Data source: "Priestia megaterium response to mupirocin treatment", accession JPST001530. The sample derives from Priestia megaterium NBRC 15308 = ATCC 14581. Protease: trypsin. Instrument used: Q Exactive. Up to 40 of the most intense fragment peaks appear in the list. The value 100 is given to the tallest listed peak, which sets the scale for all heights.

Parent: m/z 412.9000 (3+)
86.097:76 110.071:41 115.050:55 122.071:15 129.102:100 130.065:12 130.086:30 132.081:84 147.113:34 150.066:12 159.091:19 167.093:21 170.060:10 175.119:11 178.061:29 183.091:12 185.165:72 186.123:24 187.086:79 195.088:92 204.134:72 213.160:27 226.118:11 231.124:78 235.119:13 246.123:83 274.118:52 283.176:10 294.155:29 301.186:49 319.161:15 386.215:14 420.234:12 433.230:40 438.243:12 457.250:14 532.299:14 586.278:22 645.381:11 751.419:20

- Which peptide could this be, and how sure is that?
  SWLVANKHPGK (prob. 99%)

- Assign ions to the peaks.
  86.097 (imm(L/I)); 110.071 (imm(H)); 129.102 (y1-18); 130.086 (y1-17); 147.113 (y1); 159.091 (imm(W)); 186.123 (y2-18); 204.134 (y2); 246.123 (a2); 274.118 (b2); 283.176 (y3-18); 301.186 (y3); 420.234 (y4-18); 438.243 (y4); 751.419 (y7)

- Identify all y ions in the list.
  y1, y2, y3, y4 and y7.

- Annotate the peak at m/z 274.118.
  m/z 274.118 is labelled b2, which refers to the first 2 residues (SW), charge 1+.